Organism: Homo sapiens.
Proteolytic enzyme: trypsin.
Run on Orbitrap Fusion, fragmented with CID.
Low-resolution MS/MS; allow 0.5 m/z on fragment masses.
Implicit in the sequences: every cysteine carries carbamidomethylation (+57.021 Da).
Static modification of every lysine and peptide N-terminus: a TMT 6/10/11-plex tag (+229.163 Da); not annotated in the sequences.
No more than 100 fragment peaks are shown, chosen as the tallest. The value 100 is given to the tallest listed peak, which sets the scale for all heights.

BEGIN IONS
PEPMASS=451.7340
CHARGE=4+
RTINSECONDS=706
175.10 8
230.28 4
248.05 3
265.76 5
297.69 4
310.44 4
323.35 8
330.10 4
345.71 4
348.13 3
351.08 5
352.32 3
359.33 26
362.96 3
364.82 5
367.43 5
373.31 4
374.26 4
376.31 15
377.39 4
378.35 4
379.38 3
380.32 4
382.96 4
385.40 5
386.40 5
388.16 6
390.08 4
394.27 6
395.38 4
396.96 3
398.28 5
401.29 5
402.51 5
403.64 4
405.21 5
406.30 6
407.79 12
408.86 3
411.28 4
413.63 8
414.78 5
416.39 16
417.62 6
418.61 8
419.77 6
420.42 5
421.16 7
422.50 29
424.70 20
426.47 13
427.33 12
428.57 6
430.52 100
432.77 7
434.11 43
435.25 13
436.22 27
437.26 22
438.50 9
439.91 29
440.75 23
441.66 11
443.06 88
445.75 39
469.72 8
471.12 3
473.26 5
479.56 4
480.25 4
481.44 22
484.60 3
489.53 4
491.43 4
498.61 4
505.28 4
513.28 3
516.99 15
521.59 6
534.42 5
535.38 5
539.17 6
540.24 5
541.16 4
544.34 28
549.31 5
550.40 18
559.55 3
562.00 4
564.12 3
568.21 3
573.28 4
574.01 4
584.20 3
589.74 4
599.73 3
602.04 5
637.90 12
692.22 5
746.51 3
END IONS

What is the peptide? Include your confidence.
  SREDEDALEQARR: confident, 99%

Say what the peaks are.
| m/z | ion |
|---|---|
| 422.50 | y7++ |
| 544.34 | y9++ |
| 359.33 | b4++ |
| 481.44 | b6++ |
| 516.99 | b7++ |
| 637.90 | b9++ |
| 175.10 | y1 |
| 473.26 | b2 |